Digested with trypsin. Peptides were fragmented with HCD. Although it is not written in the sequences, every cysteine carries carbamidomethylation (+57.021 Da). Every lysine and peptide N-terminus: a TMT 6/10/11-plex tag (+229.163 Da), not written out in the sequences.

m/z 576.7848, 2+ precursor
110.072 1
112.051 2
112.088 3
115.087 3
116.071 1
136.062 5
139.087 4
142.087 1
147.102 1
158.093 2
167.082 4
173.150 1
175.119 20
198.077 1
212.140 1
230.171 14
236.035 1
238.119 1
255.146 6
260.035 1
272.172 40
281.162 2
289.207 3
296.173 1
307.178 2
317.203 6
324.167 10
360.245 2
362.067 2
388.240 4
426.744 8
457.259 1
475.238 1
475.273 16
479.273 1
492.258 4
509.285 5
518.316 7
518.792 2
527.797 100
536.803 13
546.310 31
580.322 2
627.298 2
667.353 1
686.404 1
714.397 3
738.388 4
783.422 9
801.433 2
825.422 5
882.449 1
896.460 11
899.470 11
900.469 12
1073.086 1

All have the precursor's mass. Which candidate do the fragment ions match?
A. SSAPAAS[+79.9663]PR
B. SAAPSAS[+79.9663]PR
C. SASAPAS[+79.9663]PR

Result: C, SASAPAS[+79.9663]PR. b and y ions matched in the spectrum: 5 for A, 5 for B and 7 for C.

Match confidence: very high, 99%
Fragment matches:
ion	m/z
Imm-R-NH3	112.09
y1-NH3+	158.09
y1+	175.12
tag ion	230.17
y2-NH3+	255.15
y2+	272.17
a1+	289.21
b1+	317.20
a2+	360.25
b2+	388.24
b3-H2O+	457.26
b3+	475.27
y5-H3PO4+	509.29
a4+	518.32
precursor-H3PO4++	527.80
b4+	546.31
y6-H3PO4+	580.32
y7-H3PO4+	667.35
a6+	686.40
b6+	714.40
y8-H3PO4+	738.39
b7-H3PO4+	783.42